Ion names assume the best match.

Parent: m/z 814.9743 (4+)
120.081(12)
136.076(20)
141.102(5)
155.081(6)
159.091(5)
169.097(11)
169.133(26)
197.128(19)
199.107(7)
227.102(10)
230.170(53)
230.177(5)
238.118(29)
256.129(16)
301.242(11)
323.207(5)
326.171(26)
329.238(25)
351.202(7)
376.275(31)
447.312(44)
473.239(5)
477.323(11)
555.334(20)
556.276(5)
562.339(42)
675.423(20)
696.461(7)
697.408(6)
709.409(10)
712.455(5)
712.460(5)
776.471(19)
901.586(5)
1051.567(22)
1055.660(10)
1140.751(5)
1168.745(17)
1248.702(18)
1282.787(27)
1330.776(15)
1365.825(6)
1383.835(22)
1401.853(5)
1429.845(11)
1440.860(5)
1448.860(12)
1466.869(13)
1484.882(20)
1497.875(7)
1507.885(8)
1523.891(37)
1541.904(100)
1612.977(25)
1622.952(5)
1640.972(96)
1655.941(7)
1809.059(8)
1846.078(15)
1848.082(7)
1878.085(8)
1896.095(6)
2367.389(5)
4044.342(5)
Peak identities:
y1 376.275
y2 447.312
y3 562.339
y4 675.423
y5 776.471
y9 1248.702
b1 329.238
b5 901.586
b7 1055.660
b8 1168.745
b9 1282.787
b10 1383.835
b11 1484.882
b12 1541.904
b13 1640.972
b15 1809.059
b16 1896.095
b10-H2O 1365.825
b11-H2O 1466.869
b12-H2O 1523.891
b13-H2O 1622.952
b16-H2O 1878.085
a1 301.242
a8 1140.751
a13 1612.977
int PA-CO 141.102
int GP 155.081
int PA 169.097
int VP-CO 169.133
int VP 197.128
int PAS-H2O 238.118
int PAS 256.129
int PVE 326.171
int PVEF 473.239
F immonium 120.081
intact tag 230.170
Match: (tmt)-VK(tmt)ASGPGLNTTGVPASLPVEFTIDAK(tmt) - 0.99
Modifications: a TMT 6/10/11-plex tag on the N-terminus, a TMT 6/10/11-plex tag on K2 and a TMT 6/10/11-plex tag on K26
Elemental formula: C139[13C]12H249N32[15N]3O43
Calculated mass: 3255.8687 Da
Share of listed intensity explained: 77%
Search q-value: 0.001
From protein: Filamin-A (FLNA, P21333)
Location: 1548-1573
Protein's organism: Homo sapiens
Neutral mass: 3255.868 Da
Residues the ladder does not order: K2-G5, P6-G7, P14-A15, P18-F21

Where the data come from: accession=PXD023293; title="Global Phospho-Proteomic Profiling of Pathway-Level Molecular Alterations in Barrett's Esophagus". The specimen is from Homo sapiens. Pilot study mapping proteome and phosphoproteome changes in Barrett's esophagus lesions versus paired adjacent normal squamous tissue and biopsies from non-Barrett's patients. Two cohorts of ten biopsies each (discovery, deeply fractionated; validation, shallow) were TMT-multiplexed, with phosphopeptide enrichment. Recorded for this sample: material: esophageal biopsy; multiplexed: Barrett's esophagus, paired adjacent normal and non-Barrett's control biopsies. Enzyme: trypsin. Mass spectrometer used: Q Exactive HF-X. Note that fragments of known charge are reported as if singly charged.